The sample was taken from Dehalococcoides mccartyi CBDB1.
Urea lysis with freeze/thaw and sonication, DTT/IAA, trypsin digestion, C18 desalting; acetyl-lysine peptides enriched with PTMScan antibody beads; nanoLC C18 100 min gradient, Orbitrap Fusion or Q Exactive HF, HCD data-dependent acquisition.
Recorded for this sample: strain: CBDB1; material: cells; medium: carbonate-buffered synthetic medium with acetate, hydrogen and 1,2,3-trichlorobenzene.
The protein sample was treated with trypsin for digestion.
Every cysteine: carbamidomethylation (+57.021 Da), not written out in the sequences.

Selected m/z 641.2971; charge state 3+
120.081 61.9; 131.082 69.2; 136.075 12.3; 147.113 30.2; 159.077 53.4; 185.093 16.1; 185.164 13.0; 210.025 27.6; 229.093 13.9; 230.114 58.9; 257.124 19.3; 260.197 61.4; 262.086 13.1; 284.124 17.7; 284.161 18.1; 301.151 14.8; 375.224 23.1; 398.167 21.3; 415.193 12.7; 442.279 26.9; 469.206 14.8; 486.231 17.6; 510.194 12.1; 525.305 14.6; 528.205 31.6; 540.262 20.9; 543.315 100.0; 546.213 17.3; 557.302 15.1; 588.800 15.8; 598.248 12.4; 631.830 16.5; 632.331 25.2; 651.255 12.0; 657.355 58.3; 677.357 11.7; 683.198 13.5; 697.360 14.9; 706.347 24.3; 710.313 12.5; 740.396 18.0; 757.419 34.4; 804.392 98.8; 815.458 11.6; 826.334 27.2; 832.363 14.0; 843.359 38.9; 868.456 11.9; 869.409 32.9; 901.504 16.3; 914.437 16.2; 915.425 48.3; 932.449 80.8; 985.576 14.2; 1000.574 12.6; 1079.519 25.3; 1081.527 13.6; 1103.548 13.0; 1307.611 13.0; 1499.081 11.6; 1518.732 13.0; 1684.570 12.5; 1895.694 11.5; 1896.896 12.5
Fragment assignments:
mz,ion
120.081,immonium F
131.082,a2
147.113,y1
159.077,b2
229.093,int(NN)
230.114,b3
257.124,int(AAN)
260.197,y2
262.086,int(M(ox)N)
284.124,int(PAD)
301.151,b4
375.224,y3
398.167,b5-NH3
415.193,b5
469.206,b6-NH3
486.231,b6
525.305,y5-H2O
540.262,y9++
543.315,y5
598.248,b7-NH3
657.355,y6
710.313,y12-NH3++
740.396,y7-CH4SO
804.392,y7
826.334,b9-NH3
843.359,b9
868.456,y8-CH4SO
914.437,y8-H2O
915.425,y8-NH3
932.449,y8
1079.519,y9
1307.611,y11
Assignment: SAAANAENNFQM(ox)NPADLK, confident
Mods: oxidation on M12 | Elemental formula: C79H124N24O30S | Calculated mass: 1920.8636 Da | Precursor mass error: +3.1 ppm | Share of listed intensity explained: 67% | Source protein: Large ribosomal subunit protein uL22 (rplV, Q3ZZL9) | Position in protein: 53-70 | Organism: Dehalococcoides mccartyi | Stretches of unproven order: S1-A2, P14-A15